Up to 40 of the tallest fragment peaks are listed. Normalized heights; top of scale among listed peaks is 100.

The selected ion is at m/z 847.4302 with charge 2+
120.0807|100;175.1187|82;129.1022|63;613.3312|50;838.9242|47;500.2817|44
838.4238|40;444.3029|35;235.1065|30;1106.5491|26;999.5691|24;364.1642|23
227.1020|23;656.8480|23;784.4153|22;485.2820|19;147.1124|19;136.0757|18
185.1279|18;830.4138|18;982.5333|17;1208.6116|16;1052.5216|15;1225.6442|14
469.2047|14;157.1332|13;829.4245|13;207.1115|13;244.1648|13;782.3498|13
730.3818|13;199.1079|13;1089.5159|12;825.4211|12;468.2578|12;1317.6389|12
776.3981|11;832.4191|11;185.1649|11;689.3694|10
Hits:
- FSFSPEPTLEDIRR - 90%
Modifications: none
Matched peaks: 120.0807: Imm-F; 175.1187: y1; 199.1079: PT internal; 207.1115: a2; 227.1020: PE internal; 235.1065: b2; 364.1642: b3-H2O; 444.3029: y3; 469.2047: b4; 500.2817: y8++; 613.3312: y10++; 656.8480: y11++; 730.3818: y12++; 838.4238: precursor-H2O++; 838.9242: precursor-NH3++; 982.5333: y8-NH3; 999.5691: y8; 1208.6116: y10-NH3; 1225.6442: y10

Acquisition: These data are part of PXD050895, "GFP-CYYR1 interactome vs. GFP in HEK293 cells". The analysed material came from Homo sapiens. Sample details: strain: HEK293; material: cell lysate; extract: GFP-Trap affinity pull-down. Peptides were generated by digestion with trypsin. The mass spectrometer used was Q Exactive HF-X, with HCD as the fragmentation method.